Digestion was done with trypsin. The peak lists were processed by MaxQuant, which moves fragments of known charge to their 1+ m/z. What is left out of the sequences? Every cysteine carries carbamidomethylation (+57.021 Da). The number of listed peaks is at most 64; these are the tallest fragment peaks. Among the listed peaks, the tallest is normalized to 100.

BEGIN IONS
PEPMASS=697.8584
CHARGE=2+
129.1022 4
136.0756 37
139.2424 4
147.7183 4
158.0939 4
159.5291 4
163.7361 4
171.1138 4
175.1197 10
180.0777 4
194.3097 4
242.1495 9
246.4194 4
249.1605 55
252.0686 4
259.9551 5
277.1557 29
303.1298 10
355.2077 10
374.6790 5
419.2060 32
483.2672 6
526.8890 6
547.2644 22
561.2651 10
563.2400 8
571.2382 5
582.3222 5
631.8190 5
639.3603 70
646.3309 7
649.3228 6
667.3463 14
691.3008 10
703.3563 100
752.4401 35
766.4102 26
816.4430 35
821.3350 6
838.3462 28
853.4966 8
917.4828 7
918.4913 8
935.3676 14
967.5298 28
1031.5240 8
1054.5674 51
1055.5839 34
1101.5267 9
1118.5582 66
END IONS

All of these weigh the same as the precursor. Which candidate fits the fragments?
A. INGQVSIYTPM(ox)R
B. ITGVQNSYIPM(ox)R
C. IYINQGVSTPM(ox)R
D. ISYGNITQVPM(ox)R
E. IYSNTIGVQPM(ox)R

Final answer: E, IYSNTIGVQPM(ox)R. Matched b and y ions stand at 2 for A, 2 for B, 4 for C, 4 for D and 10 for E.

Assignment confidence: 0.99
Peak assignments:
* 136.0756 = immonium Y
* 158.0939 = y1-NH3
* 171.1138 = internal-IG
* 175.1197 = y1
* 249.1605 = a2
* 277.1557 = b2
* 303.1298 = internal-SNT
* 355.2077 = y3-CH4SO
* 419.2060 = y3
* 483.2672 = y4-CH4SO
* 547.2644 = y4
* 561.2651 = b5-H2O
* 639.3603 = y6-CH4SO
* 646.3309 = y5
* 703.3563 = y6
* 752.4401 = y7-CH4SO
* 816.4430 = y7
* 917.4828 = y8
* 918.4913 = y8 isotope
* 967.5298 = y9-CH4SO
* 1031.5240 = y9
* 1054.5674 = y10-CH4SO
* 1101.5267 = y10-NH3
* 1118.5582 = y10